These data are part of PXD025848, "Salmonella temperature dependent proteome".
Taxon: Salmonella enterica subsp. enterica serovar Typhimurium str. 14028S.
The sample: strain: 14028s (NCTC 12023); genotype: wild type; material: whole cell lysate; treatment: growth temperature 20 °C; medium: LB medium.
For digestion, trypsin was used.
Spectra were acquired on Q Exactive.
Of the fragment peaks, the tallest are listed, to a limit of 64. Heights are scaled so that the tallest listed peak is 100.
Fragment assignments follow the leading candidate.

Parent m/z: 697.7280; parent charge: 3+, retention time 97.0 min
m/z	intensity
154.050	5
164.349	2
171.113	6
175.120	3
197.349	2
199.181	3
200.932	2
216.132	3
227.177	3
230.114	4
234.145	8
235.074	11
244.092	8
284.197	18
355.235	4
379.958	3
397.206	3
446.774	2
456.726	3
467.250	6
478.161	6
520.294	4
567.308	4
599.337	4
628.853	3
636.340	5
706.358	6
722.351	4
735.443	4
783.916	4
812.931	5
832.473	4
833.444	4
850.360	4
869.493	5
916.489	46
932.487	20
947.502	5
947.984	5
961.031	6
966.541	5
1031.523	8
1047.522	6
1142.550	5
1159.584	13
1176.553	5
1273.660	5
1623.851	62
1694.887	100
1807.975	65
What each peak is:
y2 +SK 234.145
y6 636.340
y15²⁺ 783.916
y16 +G 1623.851
y17 +A 1694.887
y18 +L 1807.975
y19²⁺ +I 961.031
b2 +GI 171.113
b3 +I 284.197
y2-H2O 216.132
b11-NH3 966.541
int. II-CO 199.181
int. II 227.177
int. ILAG 355.235
Peptide: GIILAGGSGTRLYPVTMAVSK
Estimated confidence: 90%
Could also be: none
Mods: none
Formula: C93H159N25O27S
Calculated mass: 2090.1558 Da
Precursor mass error: +3.0 ppm
Explained intensity: 56%
Neutral mass: 2090.162 Da
Residues the ladder does not order: G1-I2, G7-V15, T16-V19, S20-K21
Further peaks fit a co-eluting peptide: SM[Oxidation]QDPIADMLTR (2+, m/z 697.33): y1 175.120, b2 235.074, b4 478.161, y4 520.294, y6 706.358, y8 916.489, y9 1031.523, y10 1159.584